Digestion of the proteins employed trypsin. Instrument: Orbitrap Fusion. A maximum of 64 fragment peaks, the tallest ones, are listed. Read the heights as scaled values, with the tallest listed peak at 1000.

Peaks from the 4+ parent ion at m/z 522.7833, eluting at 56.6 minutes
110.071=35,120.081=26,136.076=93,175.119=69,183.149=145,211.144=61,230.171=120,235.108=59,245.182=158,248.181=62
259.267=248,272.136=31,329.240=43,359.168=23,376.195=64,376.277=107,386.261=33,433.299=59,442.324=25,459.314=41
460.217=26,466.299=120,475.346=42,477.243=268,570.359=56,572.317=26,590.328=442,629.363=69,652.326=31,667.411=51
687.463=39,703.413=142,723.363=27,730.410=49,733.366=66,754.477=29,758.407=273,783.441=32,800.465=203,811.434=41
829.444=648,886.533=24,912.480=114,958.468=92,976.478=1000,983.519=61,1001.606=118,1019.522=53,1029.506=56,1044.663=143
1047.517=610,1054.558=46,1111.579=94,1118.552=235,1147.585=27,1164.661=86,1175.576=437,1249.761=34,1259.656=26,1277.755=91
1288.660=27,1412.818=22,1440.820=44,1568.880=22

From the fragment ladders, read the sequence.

Given a precursor m/z of 522.7833 and a charge of 4+, the neutral mass equals 2087.104 Da.

Reading the y ions from the C-terminus, with water plus a proton (19.018) as the start:
y1 175.119: +156.101 = R
y3 376.195: +201.076 = maybe N + S; order not shown
y4 477.243: +101.048 = T
y5 590.328: +113.085 = L/I
y6 703.413: +113.085 = L/I
y7 800.465: +97.052 = P
How far from the last y ion to MH+? 1287.65 = a gap, left open

b ions in order from the N-terminus, measured from a proton (1.007):
b1 329.240: +328.233 = V with the terminal +229.16
b2 466.299: +137.059 = H
b3 629.363: +163.064 = Y
b4 758.407: +129.044 = E
b5 829.444: +71.037 = A
b6 976.478: +147.034 = M(+15.99)
b7 1047.517: +71.039 = A
b8 1118.552: +71.035 = A
b9 1175.576: +57.024 = G
b10 1288.660: +113.084 = L/I

These steps get as far as [+229.1629]-VHYEAM[+15.9949]AAGLPLLT<201.076>R, leaving the gaps open. L = Leu or Ile.

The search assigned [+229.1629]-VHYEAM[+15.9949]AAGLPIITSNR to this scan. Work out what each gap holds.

201.076 Da is SN, whose residues add up to 201.075.
Peptide mass: 2087.104 Da (calculated).

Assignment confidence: 99%
Peak labels: [(110.071, "H immonium"), (136.076, "Y immonium"), (175.119, "y1"), (183.149, "int(LP-CO)"), (211.144, "int(LP)"), (230.171, "whole tag"), (272.136, "y2-NH3"), (329.240, "b1"), (359.168, "y3-NH3"), (376.195, "y3"), (460.217, "y4-NH3"), (466.299, "b2"), (477.243, "y4"), (572.317, "y5-H2O"), (590.328, "y5"), (629.363, "b3"), (703.413, "y6"), (730.410, "a4"), (758.407, "b4"), (783.441, "y7-NH3"), (800.465, "y7"), (811.434, "b5-H2O"), (829.444, "b5"), (912.480, "b6-CH4SO"), (958.468, "b6-H2O"), (976.478, "b6"), (983.519, "b7-CH4SO"), (1019.522, "a7"), (1029.506, "b7-H2O"), (1047.517, "b7"), (1054.558, "b8-CH4SO"), (1111.579, "b9-CH4SO"), (1118.552, "b8"), (1147.585, "a9"), (1175.576, "b9"), (1288.660, "b10")]